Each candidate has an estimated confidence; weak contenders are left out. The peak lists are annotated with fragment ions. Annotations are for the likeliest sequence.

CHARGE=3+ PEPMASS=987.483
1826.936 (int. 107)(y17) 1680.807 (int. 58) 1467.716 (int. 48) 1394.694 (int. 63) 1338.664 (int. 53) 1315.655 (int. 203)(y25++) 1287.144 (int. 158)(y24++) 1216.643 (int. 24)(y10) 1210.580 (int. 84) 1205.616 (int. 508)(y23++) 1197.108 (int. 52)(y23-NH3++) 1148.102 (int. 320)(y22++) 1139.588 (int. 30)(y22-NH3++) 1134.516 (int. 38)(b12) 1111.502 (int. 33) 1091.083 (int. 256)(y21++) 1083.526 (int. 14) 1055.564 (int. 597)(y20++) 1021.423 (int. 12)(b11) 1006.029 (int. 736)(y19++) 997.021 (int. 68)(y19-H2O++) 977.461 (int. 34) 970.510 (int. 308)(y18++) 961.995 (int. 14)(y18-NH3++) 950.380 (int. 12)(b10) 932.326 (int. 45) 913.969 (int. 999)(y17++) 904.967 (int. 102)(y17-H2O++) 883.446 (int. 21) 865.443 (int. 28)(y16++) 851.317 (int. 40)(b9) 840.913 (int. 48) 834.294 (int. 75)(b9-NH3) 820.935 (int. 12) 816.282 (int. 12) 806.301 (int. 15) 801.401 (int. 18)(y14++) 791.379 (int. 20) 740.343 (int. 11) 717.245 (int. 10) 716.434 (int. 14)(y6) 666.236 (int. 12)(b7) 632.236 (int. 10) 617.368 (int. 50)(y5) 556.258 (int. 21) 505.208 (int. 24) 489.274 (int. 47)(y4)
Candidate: GGS(fo)TGYDNAVALPAGGRGDEEELVKENVK
Confidence: 35%
Alternative assignments: (fo)-GGSTGYDNAVALPAGGRGDEEELVKENVK, 30%; GGST(fo)GYDNAVALPAGGRGDEEELVKENVK, 20%; something else, 15%
Same sequence; the site is what is uncertain.
Protein match: Oxygen-evolving enhancer protein 1-1, chloroplastic (PSBO1, P23321)
Residues: 248-276

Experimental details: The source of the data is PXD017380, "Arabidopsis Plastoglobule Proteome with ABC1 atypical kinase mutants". This one is from Arabidopsis thaliana. Sample details: strain: Col-0; time: 2.5 weeks growth; medium: soil, 16 hour photoperiod. Protease: trypsin. Spectra were acquired on Q Exactive.